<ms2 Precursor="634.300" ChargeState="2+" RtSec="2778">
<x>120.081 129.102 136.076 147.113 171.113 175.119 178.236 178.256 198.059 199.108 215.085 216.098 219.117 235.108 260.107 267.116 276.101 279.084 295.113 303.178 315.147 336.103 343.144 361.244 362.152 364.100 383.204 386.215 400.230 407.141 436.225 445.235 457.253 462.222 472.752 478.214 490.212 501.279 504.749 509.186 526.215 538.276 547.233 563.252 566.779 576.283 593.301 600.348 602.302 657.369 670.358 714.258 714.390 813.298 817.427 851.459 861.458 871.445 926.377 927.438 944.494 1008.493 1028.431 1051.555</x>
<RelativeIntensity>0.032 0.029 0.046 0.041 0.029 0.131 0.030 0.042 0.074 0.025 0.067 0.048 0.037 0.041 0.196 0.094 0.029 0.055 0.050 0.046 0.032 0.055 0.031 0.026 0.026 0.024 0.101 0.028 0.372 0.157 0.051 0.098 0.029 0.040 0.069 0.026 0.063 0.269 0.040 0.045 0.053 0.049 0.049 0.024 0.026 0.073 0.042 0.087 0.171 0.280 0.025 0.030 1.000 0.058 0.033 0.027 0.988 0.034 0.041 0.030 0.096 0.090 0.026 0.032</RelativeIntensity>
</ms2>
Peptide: AGMM[Oxidation]FGGVTPGAR
Match probability: 99%
Mods: oxidation on M4
Molecular formula: C53H86N16O16S2
Calculated mass: 1266.5849 Da
Bonds covered: 9 of 12
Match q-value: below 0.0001
Annotated peaks:
175.119 y1
303.178 y3
400.230 y4
501.279 y5
600.348 y6
657.369 y7
714.390 y8
861.458 y9
1008.493 y10
504.749 y10++
260.107 b3
407.141 b4
383.204 y4-NH3
944.494 y10-CH4SO
472.752 y10-CH4SO++
343.144 b4-CH4SO
490.212 b5-CH4SO
547.233 b6-CH4SO
602.302 p-CH4SO++
171.113 TP-CO internal
199.108 TP internal
267.116 M[Oxidation]F-CO internal
279.084 MM[Oxidation] internal
295.113 M[Oxidation]F internal
336.103 GMM[Oxidation] internal
120.081 immonium F

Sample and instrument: The origin of the sample is Moorella thermoacetica ATCC 39073. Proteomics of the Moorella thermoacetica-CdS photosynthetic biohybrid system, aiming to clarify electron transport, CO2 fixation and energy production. Experimental condition: strain: ATCC 39073. Digestion: trypsin. Instrument: Orbitrap Fusion Lumos; fragmentation: HCD.